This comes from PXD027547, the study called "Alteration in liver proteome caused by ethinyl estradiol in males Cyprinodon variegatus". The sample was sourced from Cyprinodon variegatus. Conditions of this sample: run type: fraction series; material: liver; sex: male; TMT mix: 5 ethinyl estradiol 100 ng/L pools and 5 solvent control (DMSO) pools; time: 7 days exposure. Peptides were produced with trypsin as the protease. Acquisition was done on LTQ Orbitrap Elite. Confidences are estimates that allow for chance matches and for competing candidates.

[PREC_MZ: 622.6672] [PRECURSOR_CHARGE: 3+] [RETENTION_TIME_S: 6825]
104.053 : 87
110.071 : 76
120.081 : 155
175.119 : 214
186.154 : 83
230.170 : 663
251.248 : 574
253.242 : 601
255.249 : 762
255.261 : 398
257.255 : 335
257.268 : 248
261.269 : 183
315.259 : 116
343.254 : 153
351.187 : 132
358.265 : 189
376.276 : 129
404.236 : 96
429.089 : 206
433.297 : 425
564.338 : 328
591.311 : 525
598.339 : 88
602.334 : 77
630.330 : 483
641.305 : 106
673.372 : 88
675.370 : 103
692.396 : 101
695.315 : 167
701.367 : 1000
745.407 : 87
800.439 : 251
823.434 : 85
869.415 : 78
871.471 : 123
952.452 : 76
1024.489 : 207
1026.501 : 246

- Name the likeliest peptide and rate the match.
  1) (tmt)-SSPEAVATAMQMGK(tmt)	0.99

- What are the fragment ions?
  701.367 b5, 230.170 whole tag, 630.330 b4, 433.297 y2, 564.338 y3, 800.439 b6, 358.265 y1-H2O, 376.276 y1, 871.471 b7, 675.370 y4-NH3, 692.396 y4, 404.236 b2, 673.372 a5, 104.053 imm. M, 823.434 y5, 602.334 a4